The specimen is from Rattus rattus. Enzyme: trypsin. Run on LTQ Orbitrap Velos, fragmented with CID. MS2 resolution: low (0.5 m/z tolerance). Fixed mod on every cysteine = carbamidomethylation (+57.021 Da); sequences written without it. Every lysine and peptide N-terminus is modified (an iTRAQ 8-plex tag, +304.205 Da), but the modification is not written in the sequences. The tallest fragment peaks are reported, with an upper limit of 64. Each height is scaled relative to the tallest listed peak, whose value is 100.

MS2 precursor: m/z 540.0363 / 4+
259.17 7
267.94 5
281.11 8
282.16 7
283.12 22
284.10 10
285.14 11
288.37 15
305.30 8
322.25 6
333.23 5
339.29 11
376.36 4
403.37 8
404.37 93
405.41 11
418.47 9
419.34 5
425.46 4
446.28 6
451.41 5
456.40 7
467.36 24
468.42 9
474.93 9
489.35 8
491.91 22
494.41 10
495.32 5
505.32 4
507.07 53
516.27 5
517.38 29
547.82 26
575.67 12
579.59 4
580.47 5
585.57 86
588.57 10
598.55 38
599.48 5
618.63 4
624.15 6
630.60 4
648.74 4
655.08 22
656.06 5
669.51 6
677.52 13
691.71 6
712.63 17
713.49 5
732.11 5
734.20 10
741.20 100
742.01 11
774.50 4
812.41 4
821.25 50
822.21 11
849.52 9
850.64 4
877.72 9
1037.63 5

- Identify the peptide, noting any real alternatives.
  VLCGDLNVAHEEIDLR
Reliability: 99%
Not ruled out: nothing close

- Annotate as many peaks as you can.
  y2 at 288.37 | y3 at 403.37 | y4 at 516.27 | y6 at 774.50 | y8++ at 491.91 | y10++ at 598.55 | y11++ at 655.08 | y12++ at 712.63 | y13++ at 741.20 | y13+++ at 494.41 | y14++ at 821.25 | y14+++ at 547.82 | y15++ at 877.72 | y15+++ at 585.57 | b1 at 404.37 | b2 at 517.38 | b3 at 677.52 | b5 at 849.52 | b8++ at 588.57 | b9++ at 624.15 | a1 at 376.36 | a2 at 489.35 | b1 iso1 at 405.41 | b5 iso1 at 850.64

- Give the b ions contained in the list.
  b1, b2, b3, b5, b8 and b9.

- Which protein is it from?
  DNA repair nuclease/redox regulator APEX1 (Apex1, P43138, Rattus norvegicus), residues 205 to 220.

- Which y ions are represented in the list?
  y2, y3, y4, y6, y8, y10, y11, y12, y13, y14 and y15.

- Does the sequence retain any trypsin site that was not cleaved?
  None were missed.